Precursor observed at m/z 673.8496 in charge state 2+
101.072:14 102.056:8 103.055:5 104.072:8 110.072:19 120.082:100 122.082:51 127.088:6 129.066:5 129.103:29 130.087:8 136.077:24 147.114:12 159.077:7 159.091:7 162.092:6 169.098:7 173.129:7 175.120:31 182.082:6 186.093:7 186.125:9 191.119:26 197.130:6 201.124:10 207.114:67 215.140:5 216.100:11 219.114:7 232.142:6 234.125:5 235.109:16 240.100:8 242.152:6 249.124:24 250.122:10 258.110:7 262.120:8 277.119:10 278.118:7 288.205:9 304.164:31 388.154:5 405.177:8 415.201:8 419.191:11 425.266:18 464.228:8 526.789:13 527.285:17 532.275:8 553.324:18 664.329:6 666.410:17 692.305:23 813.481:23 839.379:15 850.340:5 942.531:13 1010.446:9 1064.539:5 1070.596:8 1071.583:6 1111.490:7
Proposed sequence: FEQEFLQHIR
Reliability: 0.99
Other candidates: none close
Chemical formula: C62H91N17O17
Calculated monoisotopic mass: 1345.6779 Da
Error: +5.0 ppm
Share of listed intensity explained: 38%
Taxon: Ixodes scapularis
Observed mass: 1345.685 Da
Residues the ladder does not order: F1-E2
Matched peaks: 101.072 -> immonium Q, 102.056 -> immonium E, 110.072 -> immonium H, 120.082 -> immonium F, 175.120 -> y1, 249.124 -> a2, 277.119 -> b2, 288.205 -> y2, 388.154 -> b3-NH3, 405.177 -> b3, 425.266 -> y3, 526.789 -> y8-H2O(2+), 527.285 -> y8-NH3(2+), 553.324 -> y4, 666.410 -> y5, 813.481 -> y6, 942.531 -> y7
Likely interfering peptide: SFTGNFC[Carbamidomethyl]IDER, charge 2, m/z 673.30; its peaks: 235.109 -> b2, 304.164 -> y2, 419.191 -> y3, 532.275 -> y4, 692.305 -> y5, 839.379 -> y6, 1010.446 -> y8, 1111.490 -> y9

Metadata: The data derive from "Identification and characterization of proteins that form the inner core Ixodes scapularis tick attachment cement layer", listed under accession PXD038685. Organisms in this study: Ixodes scapularis and Oryctolagus cuniculus. The study identifies proteins forming the inner core layer of Ixodes scapularis attachment cement, aiming to find targets whose disruption would prevent tick feeding. Cement was isolated by laser-capture microdissection from cryosections of rabbit skin biopsies at sites where adult female ticks had been attached for 6 h or 24 h, and proteins were identified by LC-MS/MS, with unfed tick mouthparts used for comparison. Protein digestion was performed with trypsin. These spectra were measured on Q Exactive HF.